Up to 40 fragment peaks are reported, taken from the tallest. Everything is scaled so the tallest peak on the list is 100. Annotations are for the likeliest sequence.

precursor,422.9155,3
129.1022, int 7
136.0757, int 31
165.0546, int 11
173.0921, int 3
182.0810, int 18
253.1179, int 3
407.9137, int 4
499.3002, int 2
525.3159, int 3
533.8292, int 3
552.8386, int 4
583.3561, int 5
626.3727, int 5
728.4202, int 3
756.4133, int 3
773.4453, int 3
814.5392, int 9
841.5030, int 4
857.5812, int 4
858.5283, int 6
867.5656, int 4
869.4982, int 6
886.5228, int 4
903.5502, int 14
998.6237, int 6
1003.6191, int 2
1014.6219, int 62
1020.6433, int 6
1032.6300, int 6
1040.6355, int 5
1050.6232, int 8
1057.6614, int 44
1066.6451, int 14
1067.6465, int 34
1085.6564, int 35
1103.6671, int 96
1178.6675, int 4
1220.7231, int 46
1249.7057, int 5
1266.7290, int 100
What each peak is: 136.0757 imm. Y; 173.0921 a2; 182.0810 y1; 253.1179 y2; 499.3002 b8-NH3 2+; 525.3159 y8-NH3 2+; 533.8292 y8 2+; 626.3727 b5; 756.4133 b6-NH3; 773.4453 b6; 858.5283 a7; 869.4982 b7-NH3; 886.5228 b7; 1014.6219 b8; 1057.6614 a9; 1066.6451 y8; 1067.6465 b9-H2O; 1085.6564 b9; 1178.6675 y9-NH3; 1266.7290 precursor
Proposed peptides:
#1 AEIRRFIKAY (secure)
Modified residues: none | Bond coverage: 6 of 9 | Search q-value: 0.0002 | Species: Homo sapiens | Observed mass: 1265.725 Da | Residues whose order the peaks leave open: A1-E2, I3-R5

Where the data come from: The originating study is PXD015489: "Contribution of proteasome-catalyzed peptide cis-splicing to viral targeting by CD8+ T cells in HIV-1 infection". Biological source: Homo sapiens. The study asks whether proteasome-catalyzed peptide cis-splicing generates HLA class I-bound HIV-1 epitopes on infected cells. HLA-I peptides were immunoprecipitated from HIV-1-infected and uninfected human cell lines (C8166 T cells and CD4.221 single HLA allele transfectants) and sequenced de novo by LC-MS/MS to find spliced viral peptides. Experimental condition: strain: C8166; material: T cell line cells; treatment: uninfected; extract: HLA class I-bound peptides (W6/32 immunoprecipitation). Prep note: protease digestion skipped. MS instrument: Orbitrap Fusion Lumos.